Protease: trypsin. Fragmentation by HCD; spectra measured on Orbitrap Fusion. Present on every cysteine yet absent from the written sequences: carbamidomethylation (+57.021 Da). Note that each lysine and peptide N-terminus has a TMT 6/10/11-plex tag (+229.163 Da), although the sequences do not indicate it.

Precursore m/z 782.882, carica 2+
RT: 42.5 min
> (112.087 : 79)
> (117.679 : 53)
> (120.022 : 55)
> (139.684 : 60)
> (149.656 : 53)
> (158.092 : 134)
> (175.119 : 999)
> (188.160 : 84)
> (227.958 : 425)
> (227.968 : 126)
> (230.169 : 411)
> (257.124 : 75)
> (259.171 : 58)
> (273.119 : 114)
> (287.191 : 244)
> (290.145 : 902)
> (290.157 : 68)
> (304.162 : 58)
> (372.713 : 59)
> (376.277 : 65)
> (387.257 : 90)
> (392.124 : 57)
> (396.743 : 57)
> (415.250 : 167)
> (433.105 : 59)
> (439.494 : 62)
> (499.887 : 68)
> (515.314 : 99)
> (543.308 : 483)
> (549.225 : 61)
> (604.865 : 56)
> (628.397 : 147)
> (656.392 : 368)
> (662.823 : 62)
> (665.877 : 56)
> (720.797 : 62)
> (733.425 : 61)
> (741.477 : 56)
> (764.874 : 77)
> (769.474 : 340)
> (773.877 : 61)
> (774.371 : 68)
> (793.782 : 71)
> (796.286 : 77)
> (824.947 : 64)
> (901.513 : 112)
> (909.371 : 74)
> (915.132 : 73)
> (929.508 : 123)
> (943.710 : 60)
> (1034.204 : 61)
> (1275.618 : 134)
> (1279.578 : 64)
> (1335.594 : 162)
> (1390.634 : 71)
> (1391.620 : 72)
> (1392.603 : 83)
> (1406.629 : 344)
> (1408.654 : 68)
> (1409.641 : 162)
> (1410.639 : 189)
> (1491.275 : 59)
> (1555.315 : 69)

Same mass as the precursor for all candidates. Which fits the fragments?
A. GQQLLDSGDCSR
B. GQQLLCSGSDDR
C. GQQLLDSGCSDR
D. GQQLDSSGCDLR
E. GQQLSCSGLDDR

B, i.e. GQQLLCSGSDDR.

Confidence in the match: 0.99
Fragment annotation: 175.119 = y(1); 290.145 = y(2); 549.225 = y(5); 796.286 = y(7); 909.371 = y(8); 287.191 = b(1); 415.250 = b(2); 543.308 = b(3); 656.392 = b(4); 769.474 = b(5); 929.508 = b(6); 1275.618 = b(10); 1390.634 = b(11); 158.092 = y(1)-NH3; 273.119 = y(2)-NH3; 387.257 = a(2); 515.314 = a(3); 628.397 = a(4); 741.477 = a(5); 901.513 = a(6); 773.877 = precursor-H2O++; 774.371 = precursor-NH3++; 257.124 = QQ internal; 392.124 = CSGS internal; 112.087 = Imm-R-NH3; 230.169 = whole tag